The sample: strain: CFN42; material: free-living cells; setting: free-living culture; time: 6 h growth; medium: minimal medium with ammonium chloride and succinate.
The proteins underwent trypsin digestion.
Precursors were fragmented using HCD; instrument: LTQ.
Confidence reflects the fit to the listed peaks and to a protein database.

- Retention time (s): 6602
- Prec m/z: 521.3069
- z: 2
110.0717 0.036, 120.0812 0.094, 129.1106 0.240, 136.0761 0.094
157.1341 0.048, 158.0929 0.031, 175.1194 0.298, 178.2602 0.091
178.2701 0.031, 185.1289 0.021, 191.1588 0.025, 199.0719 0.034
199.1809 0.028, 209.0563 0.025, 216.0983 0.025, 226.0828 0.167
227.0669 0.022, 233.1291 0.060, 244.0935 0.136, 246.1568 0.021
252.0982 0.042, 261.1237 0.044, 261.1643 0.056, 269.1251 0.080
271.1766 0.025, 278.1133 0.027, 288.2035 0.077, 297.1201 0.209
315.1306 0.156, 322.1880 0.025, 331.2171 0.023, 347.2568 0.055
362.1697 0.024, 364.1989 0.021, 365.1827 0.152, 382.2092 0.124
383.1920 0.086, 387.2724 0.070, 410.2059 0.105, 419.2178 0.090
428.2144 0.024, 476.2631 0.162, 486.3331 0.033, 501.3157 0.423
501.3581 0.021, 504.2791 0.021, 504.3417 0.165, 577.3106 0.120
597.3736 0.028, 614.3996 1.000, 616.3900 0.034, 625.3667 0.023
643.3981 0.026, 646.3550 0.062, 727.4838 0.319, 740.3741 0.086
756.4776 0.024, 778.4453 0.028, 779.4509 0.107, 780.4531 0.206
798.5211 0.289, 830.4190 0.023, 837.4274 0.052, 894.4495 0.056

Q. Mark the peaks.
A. 175.1194 (y1+ +R); 288.2035 (y2+ +L); 387.2724 (y3+ +V); 501.3157 (y4+ +N); 614.3996 (y5+ +I); 727.4838 (y6+ +I); 798.5211 (y7+ +A); 244.0935 (b2+ +EN); 315.1306 (b3+ +A); 428.2144 (b4+ +I); 158.0929 (y1-NH3+); 271.1766 (y2-NH3+); 597.3736 (y5-NH3+); 226.0828 (b2-H2O+); 227.0669 (b2-NH3+); 297.1201 (b3-H2O+); 410.2059 (b4-H2O+); 216.0983 (a2+); 157.1341 (int(AI-CO)); 185.1289 (int(AI))

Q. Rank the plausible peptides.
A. ENAIINVLR (confidence 0.99)

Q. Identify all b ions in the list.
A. b2, b3 and b4.

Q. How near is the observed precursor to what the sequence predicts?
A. Theoretical m/z 521.3062; mass error +1.3 ppm.

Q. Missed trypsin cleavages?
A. None present.

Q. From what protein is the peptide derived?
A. ATP-dependent RNA helicase protein (deaD, Q2K875), residues 232 to 240.